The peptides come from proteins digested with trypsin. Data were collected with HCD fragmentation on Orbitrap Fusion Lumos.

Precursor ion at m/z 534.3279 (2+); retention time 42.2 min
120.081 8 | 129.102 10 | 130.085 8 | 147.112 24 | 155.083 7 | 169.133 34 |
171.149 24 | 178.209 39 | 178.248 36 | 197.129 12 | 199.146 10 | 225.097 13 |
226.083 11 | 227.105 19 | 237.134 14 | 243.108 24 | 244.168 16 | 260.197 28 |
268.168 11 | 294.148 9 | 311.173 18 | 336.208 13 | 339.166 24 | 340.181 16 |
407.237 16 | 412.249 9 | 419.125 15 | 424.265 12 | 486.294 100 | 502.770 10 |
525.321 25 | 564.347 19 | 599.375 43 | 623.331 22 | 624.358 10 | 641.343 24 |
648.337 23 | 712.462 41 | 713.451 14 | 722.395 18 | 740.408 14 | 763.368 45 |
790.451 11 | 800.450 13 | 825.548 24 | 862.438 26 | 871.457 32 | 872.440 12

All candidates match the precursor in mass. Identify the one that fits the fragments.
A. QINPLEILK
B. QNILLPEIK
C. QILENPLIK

Final answer: B, QNILLPEIK.

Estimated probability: 99%
Matched peaks:
486.294	y4
599.375	y5
712.462	y6
260.197	y2
525.321	precursor-18^2
147.112	y1
339.166	b3-17
825.548	y7
243.108	b2
564.347	b5-18
225.097	b2-18
226.083	b2-17
790.451	b7-18
129.102	y1-18
130.085	y1-17